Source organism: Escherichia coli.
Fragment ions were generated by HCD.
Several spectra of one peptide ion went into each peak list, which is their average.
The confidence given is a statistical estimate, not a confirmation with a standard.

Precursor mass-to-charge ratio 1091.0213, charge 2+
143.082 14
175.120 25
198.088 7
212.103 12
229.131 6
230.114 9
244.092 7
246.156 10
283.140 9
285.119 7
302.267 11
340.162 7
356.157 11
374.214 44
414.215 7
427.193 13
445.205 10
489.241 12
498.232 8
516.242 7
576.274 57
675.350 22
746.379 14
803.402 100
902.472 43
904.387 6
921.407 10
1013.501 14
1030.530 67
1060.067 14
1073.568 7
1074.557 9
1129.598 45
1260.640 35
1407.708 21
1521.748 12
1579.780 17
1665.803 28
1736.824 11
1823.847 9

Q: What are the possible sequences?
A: {"AASQSASGNFMVQVGAVSDQAR": "99%"}

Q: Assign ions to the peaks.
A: b2 143.08 | y1 175.12 | b3-H2O 212.10 | y2-NH3 229.13 | b3 230.11 | internal DQ 244.09 | y2 246.16 | b4-H2O 340.16 | y3 374.21 | b5-H2O 427.19 | b5 445.21 | y4 489.24 | b6-H2O 498.23 | b6 516.24 | y5 576.27 | y6 675.35 | y7 746.38 | y8 803.40 | y9 902.47 | b10-NH3 904.39 | b10 921.41 | y10-NH3 1013.50 | y10 1030.53 | y11 1129.60 | y12 1260.64 | y13 1407.71 | y14 1521.75 | y16 1665.80

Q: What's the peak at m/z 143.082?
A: m/z 143.082 = b2; the first 2 residues (AA), charge 1+.

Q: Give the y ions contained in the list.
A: y1, y2, y3, y4, y5, y6, y7, y8, y9, y10, y11, y12, y13, y14 and y16.